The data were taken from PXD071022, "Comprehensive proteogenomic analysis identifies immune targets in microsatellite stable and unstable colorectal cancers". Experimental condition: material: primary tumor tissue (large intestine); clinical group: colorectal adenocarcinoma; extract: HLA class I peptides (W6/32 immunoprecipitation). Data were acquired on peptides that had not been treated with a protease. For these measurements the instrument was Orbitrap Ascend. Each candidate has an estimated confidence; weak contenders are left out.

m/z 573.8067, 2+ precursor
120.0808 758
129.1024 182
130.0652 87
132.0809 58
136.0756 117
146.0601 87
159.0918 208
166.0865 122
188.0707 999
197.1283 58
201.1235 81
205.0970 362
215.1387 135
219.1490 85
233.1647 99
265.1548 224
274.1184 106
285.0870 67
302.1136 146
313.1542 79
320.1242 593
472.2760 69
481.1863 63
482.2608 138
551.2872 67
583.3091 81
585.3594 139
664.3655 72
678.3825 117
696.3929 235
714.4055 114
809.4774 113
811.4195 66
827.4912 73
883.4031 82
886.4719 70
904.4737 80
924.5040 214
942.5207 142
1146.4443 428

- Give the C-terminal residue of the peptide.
  Tryptophan, W.

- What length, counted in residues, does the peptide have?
  It contains 9 residues.

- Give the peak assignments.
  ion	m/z
y(1)	205.0970
y(2)	320.1242
y(7)	904.4737
b(6)	714.4055
b(7)	827.4912
b(8)	942.5207
y(2)-H2O	302.1136
y(7)-H2O	886.4719
b(4)-H2O	482.2608
b(5)-H2O	583.3091
b(6)-H2O	696.3929
b(7)-H2O	809.4774
b(8)-H2O	924.5040
a(2)	215.1387
internal IKET	472.2760
immonium W	159.0918

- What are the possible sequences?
  EIKETLIDW
How sure: confident
Other contenders: none close